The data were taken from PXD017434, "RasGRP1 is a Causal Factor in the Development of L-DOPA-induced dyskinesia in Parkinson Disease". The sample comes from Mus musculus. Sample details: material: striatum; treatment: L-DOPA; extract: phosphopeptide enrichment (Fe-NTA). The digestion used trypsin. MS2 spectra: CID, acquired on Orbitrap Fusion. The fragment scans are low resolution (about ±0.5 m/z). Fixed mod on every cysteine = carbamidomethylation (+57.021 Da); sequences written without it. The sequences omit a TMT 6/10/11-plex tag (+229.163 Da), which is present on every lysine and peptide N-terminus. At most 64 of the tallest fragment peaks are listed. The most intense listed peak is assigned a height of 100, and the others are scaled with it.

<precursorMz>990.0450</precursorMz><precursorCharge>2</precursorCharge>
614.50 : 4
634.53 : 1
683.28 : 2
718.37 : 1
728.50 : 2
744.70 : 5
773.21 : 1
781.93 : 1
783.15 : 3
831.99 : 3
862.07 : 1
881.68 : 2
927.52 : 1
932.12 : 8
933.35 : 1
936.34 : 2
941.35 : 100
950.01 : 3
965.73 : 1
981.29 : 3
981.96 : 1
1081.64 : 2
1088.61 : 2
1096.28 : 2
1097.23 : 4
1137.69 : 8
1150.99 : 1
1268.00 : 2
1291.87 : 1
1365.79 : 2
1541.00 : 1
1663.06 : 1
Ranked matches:
#1 SPAEPKS[+79.9663]PAEAK (near certain, 99%)
Chemical formula: C76[13C]12H147N17[15N]3O28P; Mass error: +0.5 ppm; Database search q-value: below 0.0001; Organism: Mus musculus
Peak labels:
- 744.70: y5
- 1365.79: y8
- 831.99: y11(2+)
- 614.50: b4
- 1268.00: y8-H3PO4
- 783.15: y11-H3PO4(2+)
- 1137.69: b7-H3PO4
- 941.35: precursor-H3PO4(2+)
- 981.29: precursor-H2O(2+)